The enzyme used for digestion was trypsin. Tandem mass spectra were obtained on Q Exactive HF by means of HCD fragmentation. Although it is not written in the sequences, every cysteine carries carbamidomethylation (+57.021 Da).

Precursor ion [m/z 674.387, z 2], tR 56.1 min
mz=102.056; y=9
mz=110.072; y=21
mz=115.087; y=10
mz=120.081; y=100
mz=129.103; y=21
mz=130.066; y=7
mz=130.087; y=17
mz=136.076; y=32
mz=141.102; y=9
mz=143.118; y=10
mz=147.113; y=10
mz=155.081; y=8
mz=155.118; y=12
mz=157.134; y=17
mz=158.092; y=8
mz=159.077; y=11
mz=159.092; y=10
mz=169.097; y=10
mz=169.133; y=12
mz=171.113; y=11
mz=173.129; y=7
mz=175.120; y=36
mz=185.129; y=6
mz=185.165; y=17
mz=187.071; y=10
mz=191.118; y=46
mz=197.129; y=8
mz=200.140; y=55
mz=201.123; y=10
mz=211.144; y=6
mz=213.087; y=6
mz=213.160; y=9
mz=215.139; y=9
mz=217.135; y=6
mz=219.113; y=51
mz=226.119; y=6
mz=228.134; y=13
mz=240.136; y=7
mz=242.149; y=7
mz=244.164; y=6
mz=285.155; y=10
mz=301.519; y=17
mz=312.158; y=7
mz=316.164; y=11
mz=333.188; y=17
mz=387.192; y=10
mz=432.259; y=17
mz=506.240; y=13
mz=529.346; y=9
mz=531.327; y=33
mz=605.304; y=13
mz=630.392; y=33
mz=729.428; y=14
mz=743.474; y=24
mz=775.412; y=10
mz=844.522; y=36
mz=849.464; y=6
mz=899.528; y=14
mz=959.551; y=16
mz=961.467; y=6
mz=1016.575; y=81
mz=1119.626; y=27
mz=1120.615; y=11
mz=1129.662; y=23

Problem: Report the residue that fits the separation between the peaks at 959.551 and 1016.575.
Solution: Gap of 57.024 observed, consistent with residue mass 57.021 for glycine (G).

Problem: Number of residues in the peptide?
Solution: 13 residues long.

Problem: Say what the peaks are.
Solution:
mz,ion
175.120,y1
333.188,y3
432.259,y4
531.327,y5
630.392,y6
743.474,y7
844.522,y8
959.551,y9
1016.575,y10
1129.662,y11
219.113,b2
605.304,b6
158.092,y1-NH3
316.164,y3-NH3
191.118,a2
143.118,int IG-CO
157.134,int AI-CO
159.077,int GT
171.113,int IG
185.129,int AI
185.165,int LV-CO
197.129,int TL-H2O
213.160,int LV
215.139,int TL
242.149,int AIG
120.081,immonium F

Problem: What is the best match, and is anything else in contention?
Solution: FAIGDTLVVVGTR - confident, 99%

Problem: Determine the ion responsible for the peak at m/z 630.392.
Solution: Peak at m/z 630.392, assigned y6: the last 6 residues (VVVGTR), charge 1+.

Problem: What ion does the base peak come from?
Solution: The identity of the m/z 120.081 peak is immonium F: the immonium ion of phenylalanine.